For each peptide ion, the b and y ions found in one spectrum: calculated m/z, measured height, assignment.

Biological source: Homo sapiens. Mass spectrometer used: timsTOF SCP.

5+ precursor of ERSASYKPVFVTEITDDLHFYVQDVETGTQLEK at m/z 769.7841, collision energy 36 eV
286.151	633 b2
338.187	952 y6^2+
388.711	687 y7^2+
389.239	503 y3
411.709	844 b7^2+
502.767	551 y9^2+
509.769	939 b9^2+
517.298	326 y4
583.304	1000 b10^2+
618.346	442 y5
632.838	714 b11^2+
675.367	442 y6
694.315	605 b6
747.883	340 b13^2+
776.415	564 y7
804.425	714 b14^2+
822.410	313 b7
905.457	449 y8
1004.526	361 y9
1018.532	626 b9
1247.611	245 y11

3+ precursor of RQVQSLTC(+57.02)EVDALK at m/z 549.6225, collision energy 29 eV
260.197	331 y2
285.167	306 b2
331.234	542 y3
356.709	350 b6^2+
384.235	344 b3
407.233	385 b7^2+
417.705	268 y7^2+
446.261	186 y4
468.229	366 y8^2+
487.248	353 b8^2+
512.294	300 b4
545.329	536 y5
599.326	587 b5
601.303	297 b10^2+
674.372	233 y6
694.335	183 b12^2+
712.410	1000 b6
813.458	240 b7
834.403	927 y7
935.450	284 y8
1048.534	224 y9

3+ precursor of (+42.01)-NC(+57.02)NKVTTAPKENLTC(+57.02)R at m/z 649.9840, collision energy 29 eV
460.735	228 y7^2+
509.261	392 y8^2+
514.745	1000 b9^2+
549.281	338 y4
578.793	267 b10^2+
807.401	205 b14^2+
920.462	233 y7
931.430	382 b8
1028.483	308 b9

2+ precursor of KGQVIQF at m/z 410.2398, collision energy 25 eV
294.145	524 y2
314.182	424 b3
413.251	860 b4
526.335	1000 b5
654.393	445 b6

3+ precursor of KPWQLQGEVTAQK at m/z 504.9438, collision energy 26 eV
226.155	332 b2
273.666	312 y5^2+
275.171	408 y2
327.192	412 b5^2+
338.187	312 y6^2+
346.208	291 y3
412.234	343 b3
419.732	166 b7^2+
447.256	799 y4
484.253	405 b8^2+
533.788	381 b9^2+
540.293	1000 b4
546.325	720 y5
653.377	301 b5
675.367	173 y6
732.389	657 y7
781.436	356 b6
838.457	301 b7
860.447	343 y8
967.500	177 b8
1066.568	145 b9

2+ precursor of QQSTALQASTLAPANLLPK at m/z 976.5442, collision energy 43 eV
357.250	583 y3
828.421	1000 b8
1037.635	536 y10
1124.667	798 y11
1195.704	714 y12

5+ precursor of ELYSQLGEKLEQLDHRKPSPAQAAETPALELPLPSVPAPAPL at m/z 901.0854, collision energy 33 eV
397.245	909 y4
565.334	1000 y6
664.403	364 y7
848.488	580 y9
1058.625	318 y11

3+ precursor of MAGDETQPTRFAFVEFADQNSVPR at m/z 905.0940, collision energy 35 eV
272.172	632 y2
371.240	417 y3
458.272	694 y4
572.315	424 y5
581.778	708 y10^2+
617.780	653 b11^2+
700.374	347 y6
726.832	694 b13^2+
733.282	750 b7
776.367	1000 b14^2+
815.401	590 y7
840.888	819 b15^2+
886.438	465 y8
914.422	674 b16^2+
991.000	889 y17^2+
1033.506	368 y9
1105.553	62 y19^2+
1162.549	382 y10
1170.074	521 y20^2+
1221.555	458 b22^2+

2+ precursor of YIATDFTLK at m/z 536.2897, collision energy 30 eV
260.197	893 y2
277.155	973 b2
348.192	750 b3
361.245	1000 y3
508.313	607 y4
623.340	625 y5
711.335	723 b6
724.388	179 y6
795.425	794 y7
908.509	438 y8

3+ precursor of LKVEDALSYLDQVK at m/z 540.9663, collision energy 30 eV
374.240	903 y3
470.297	938 b4
489.267	1000 y4
602.351	930 y5
656.361	702 b6
765.414	526 y6
769.445	456 b7
852.446	675 y7
856.477	895 b8
1019.541	938 b9
1036.567	693 y9